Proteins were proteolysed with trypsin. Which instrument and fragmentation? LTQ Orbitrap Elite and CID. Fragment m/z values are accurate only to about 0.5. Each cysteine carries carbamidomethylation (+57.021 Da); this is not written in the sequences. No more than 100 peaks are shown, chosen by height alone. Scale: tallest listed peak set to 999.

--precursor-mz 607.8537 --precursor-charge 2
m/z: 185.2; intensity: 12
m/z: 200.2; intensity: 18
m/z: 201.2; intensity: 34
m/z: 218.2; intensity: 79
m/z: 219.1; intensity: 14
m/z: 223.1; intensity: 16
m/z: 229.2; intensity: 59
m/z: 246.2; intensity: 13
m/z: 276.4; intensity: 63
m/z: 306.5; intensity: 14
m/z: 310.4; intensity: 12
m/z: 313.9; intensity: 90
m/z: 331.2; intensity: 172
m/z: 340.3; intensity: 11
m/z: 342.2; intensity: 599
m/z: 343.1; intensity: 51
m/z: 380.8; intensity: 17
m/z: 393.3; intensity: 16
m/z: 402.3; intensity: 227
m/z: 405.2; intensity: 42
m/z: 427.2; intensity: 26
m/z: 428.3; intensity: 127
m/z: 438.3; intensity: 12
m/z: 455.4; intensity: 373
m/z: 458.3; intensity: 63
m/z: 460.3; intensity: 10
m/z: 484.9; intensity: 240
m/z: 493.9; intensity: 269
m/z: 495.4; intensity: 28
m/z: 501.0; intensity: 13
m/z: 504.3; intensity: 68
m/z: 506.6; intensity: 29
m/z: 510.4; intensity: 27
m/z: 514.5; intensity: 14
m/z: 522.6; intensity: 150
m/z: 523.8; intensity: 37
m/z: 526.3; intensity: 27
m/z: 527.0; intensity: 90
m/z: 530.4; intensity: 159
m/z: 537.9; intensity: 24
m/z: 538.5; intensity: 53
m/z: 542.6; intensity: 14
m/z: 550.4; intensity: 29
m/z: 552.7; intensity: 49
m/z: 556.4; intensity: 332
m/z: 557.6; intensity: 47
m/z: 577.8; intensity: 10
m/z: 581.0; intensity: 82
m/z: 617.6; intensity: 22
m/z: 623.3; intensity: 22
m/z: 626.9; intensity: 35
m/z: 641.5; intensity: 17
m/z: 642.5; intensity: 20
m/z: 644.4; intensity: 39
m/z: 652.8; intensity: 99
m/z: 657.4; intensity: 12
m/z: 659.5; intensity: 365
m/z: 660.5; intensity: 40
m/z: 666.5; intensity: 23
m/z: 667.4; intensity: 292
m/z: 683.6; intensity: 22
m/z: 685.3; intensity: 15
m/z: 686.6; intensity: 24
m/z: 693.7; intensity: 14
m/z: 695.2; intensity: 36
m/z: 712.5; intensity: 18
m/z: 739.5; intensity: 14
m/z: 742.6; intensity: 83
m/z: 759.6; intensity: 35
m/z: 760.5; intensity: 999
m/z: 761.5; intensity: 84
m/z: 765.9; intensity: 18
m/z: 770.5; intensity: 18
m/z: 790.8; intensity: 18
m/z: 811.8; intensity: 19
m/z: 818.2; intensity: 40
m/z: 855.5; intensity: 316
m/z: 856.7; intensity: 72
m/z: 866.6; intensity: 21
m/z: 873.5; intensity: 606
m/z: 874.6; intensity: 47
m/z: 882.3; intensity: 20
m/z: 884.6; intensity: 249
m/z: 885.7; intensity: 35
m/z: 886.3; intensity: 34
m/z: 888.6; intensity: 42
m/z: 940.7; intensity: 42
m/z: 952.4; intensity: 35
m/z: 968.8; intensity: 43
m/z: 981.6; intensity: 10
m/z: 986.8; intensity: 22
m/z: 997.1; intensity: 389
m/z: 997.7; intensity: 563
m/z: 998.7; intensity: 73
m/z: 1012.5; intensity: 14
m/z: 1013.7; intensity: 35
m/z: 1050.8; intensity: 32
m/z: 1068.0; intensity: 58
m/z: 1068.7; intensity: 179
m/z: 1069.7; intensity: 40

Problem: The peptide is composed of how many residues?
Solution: Length: 11 residues.

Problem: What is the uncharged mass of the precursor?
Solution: 1213.693 Da, obtained as 2 × (m/z − 1.00728).

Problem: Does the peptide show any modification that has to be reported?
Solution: Yes, specifically formylation on the N-terminus.

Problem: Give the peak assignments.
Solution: y(2) +AK 218.2 | y(3) +L 331.2 | y(4) +A 402.3 | y(5) +Q 530.4 | y(6) +E 659.5 | y(7) +T 760.5 | y(8) +L 873.5 | y(9)++ +L 493.9 | b(2) +[Formyl]-SI 229.2 | b(3) +L 342.2 | b(4) +L 455.4 | b(5) +T 556.4 | b(8) +EQA 884.6 | b(9) +L 997.7 | b(10) +A 1068.7 | y(7)-H2O 742.6 | y(8)-H2O++ 428.3 | y(9)-H2O 968.8 | y(9)-H2O++ 484.9 | b(5)-H2O 538.5 | b(6)-H2O 667.4 | b(8)-H2O 866.6 | y(6) isotope 660.5 | y(7) isotope 761.5 | y(8) isotope 874.6 | b(8) isotope 885.7 | b(9) isotope 998.7 | b(10) isotope 1069.7

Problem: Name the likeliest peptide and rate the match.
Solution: [Formyl]-SILLTEQALAK
Estimated confidence: 0.90

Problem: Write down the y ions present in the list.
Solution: y2, y3, y4, y5, y6, y7, y8 and y9.

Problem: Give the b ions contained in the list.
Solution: b2, b3, b4, b5, b8, b9 and b10.

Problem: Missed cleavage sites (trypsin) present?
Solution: No missed cleavages.

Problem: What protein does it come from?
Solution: Extracellular glycoprotein lacritin (LACRT, Q9GZZ8), residues 91 to 101.